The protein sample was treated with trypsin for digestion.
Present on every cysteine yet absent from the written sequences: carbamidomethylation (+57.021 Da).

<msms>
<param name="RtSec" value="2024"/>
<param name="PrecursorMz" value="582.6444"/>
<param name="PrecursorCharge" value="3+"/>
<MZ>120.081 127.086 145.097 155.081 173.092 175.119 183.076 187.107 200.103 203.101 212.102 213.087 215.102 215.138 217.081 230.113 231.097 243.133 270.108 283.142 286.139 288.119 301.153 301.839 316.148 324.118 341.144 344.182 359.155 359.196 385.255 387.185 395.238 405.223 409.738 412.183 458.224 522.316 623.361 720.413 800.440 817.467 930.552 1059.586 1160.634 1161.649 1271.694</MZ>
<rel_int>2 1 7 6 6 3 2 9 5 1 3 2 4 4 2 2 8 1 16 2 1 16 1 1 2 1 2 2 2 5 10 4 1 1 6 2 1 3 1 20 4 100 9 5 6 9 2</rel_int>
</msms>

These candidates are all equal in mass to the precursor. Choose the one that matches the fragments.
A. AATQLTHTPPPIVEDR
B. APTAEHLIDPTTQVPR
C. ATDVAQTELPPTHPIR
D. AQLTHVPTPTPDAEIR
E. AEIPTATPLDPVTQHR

Option C, ATDVAQTELPPTHPIR. In terms of matched b and y ions, the counts are 1 for A, 1 for B, 13 for C, 2 for D and 1 for E.

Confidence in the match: firm, 99%
Peak labels:
m/z 175.12: y1
m/z 385.26: y3
m/z 522.32: y4
m/z 623.36: y5
m/z 720.41: y6
m/z 817.47: y7
m/z 930.55: y8
m/z 1059.59: y9
m/z 1160.63: y10
m/z 173.09: b2
m/z 288.12: b3
m/z 387.19: b4
m/z 458.22: b5
m/z 800.44: y7-NH3
m/z 155.08: b2-H2O
m/z 270.11: b3-H2O
m/z 145.10: a2
m/z 187.11: internal-DV-CO
m/z 200.10: internal-AQ
m/z 203.10: internal-TE-CO
m/z 212.10: internal-QT-H2O
m/z 213.09: internal-TE-H2O
m/z 215.10: internal-DV
m/z 215.14: internal-EL-CO
m/z 217.08: internal-TD
m/z 230.11: internal-QT
m/z 231.10: internal-TE
m/z 243.13: internal-EL
m/z 286.14: internal-DVA
m/z 316.15: internal-TDV
m/z 341.14: internal-QTE-H2O
m/z 344.18: internal-TEL
m/z 359.16: internal-QTE